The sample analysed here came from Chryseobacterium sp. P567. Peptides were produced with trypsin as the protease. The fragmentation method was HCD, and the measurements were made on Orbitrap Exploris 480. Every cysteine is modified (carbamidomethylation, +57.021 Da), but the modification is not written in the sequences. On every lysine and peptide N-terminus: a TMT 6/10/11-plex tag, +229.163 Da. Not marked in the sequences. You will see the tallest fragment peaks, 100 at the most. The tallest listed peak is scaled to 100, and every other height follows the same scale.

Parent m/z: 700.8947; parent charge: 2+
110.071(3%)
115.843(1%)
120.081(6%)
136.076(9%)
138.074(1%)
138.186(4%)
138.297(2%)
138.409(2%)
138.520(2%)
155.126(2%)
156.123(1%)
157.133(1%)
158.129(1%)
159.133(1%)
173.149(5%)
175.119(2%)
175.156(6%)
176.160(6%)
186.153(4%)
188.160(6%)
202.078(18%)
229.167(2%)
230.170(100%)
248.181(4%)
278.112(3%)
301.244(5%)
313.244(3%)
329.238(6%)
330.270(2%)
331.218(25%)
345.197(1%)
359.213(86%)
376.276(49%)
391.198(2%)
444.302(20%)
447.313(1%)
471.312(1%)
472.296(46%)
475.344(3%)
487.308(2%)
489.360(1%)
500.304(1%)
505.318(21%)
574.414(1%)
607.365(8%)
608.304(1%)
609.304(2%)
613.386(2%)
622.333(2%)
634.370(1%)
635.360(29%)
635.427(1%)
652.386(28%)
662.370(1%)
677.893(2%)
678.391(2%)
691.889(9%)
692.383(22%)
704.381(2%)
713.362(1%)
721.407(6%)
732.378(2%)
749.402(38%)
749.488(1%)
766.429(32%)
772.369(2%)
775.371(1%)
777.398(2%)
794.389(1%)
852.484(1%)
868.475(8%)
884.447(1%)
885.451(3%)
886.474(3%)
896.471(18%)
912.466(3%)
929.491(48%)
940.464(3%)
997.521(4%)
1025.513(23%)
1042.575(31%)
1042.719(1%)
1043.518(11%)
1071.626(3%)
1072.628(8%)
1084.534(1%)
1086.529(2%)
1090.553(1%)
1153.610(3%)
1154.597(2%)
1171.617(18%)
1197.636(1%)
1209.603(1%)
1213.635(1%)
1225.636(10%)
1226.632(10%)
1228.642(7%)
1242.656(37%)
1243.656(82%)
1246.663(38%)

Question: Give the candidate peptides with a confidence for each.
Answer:
1) EIYNFEK (near certain, 99%)

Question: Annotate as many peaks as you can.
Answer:
  230.170 tag ion
  359.213 b1
  376.276 y1
  929.491 y5
  472.296 b2
  749.402 b4
  766.429 y4
  1042.575 y6
  635.360 b3
  652.386 y3
  331.218 a1
  1025.513 b6
  692.383 precursor-17^2
  505.318 y2
  444.302 a2
  896.471 b5
  691.889 precursor-18^2
  136.076 Imm-Y
  868.475 a5
  607.365 a3
  120.081 Imm-F
  721.407 a4
  997.521 a6
  278.112 YN internal
  912.466 y5-17
  487.308 y2-18
  391.198 IYN internal
  732.378 b4-17
  634.370 y3-18

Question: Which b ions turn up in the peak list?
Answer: b1, b2, b3, b4, b5 and b6.

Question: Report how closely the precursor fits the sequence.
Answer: The calculated m/z is 700.8949, so the error is -0.3 ppm.

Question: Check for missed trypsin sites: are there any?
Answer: It has none.

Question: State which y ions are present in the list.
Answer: y1, y2, y3, y4, y5 and y6.